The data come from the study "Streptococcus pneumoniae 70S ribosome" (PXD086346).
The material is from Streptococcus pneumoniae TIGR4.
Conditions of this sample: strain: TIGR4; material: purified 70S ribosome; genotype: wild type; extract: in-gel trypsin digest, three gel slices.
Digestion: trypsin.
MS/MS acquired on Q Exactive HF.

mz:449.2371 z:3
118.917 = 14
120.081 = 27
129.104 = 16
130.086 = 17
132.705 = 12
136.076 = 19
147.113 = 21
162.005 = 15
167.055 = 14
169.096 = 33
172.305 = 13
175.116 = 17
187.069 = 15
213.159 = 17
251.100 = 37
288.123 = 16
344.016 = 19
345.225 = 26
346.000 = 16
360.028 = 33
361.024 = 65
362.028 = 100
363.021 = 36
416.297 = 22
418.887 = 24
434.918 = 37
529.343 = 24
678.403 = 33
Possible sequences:
#1 TGEEDTAIAIGLR - good, 90%
Error: +0.7 ppm | Cleavages seen: 4 of 12 | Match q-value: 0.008 | Protein match: Amino acid ABC transporter, amino acid-binding protein/permease protein (SP_0453, A0A0H2UNP9) | Position in protein: 220-232 | Precursor neutral mass: 1344.689 Da
Fragment assignments: 345.225 y3 | 529.343 y5 | 175.116 y1 | 288.123 b3